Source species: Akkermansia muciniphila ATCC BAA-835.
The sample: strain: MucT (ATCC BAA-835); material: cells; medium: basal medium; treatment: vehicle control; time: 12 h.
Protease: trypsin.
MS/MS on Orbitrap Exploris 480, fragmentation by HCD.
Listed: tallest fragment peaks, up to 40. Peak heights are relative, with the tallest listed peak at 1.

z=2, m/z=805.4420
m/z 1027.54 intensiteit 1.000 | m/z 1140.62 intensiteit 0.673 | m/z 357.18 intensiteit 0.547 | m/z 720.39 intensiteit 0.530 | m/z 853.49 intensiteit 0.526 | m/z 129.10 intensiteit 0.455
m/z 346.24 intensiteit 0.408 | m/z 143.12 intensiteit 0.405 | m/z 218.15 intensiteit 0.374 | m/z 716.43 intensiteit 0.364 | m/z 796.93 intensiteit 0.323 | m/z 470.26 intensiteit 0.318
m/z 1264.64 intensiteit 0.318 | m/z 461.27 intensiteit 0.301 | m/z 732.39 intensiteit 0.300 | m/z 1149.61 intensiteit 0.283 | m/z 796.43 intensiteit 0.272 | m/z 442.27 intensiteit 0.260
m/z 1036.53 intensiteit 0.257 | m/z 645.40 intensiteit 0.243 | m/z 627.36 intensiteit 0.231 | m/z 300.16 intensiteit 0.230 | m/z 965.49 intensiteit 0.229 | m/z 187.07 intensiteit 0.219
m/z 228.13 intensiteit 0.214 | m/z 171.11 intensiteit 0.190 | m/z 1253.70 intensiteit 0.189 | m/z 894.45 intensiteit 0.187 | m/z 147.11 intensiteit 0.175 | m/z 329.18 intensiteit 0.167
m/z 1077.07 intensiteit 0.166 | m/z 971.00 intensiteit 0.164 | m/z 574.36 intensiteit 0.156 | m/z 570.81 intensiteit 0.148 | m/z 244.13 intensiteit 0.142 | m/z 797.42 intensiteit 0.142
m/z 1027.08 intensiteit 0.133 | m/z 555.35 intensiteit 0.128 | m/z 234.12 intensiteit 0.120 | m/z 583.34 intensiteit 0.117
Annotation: y1 +K = 147.11, y2 +A = 218.15, y3 +K = 346.24, y4 +D = 461.27, y5 +I = 574.36, y6 +A = 645.40, y7 +A = 716.43, y8 +H = 853.49, y9 +C[Propionamide] = 1027.54, y10 +L = 1140.62, y10²⁺ = 570.81, y11 +I = 1253.70, y11²⁺ = 627.36, y13²⁺ +GE = 720.39, b2 +GI = 171.11, b3 +G = 228.13, b4 +E = 357.18, b5 +I = 470.26, b6 +L = 583.34, b8 +C[Propionamide]H = 894.45, b9 +A = 965.49, b10 +A = 1036.53, b11 +I = 1149.61, b12 +D = 1264.64, b14²⁺ +KA = 732.39, y1-H2O = 129.10, a2 = 143.12, a4 = 329.18, a5 = 442.27, a6 = 555.35, precursor-H2O²⁺ = 796.43, precursor-NH3²⁺ = 796.93, int(GE) = 187.07, int(DK) = 244.13, int(IGE) = 300.16
Rank 1: GIGEILC[Propionamide]HAAIDKAK (confidence 90%)
Mods: propionamide on C7
Formula: C70H120N20O21S
Monoisotopic mass: 1608.8658 Da
Backbone bonds with an ion: 13 of 14
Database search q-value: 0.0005
From protein: Transcriptional regulator, MarR family with acetyltransferase activity (Amuc_0834, B2UQD2)
Measured neutral mass: 1608.869 Da
Residues whose order the peaks leave open: G1-I2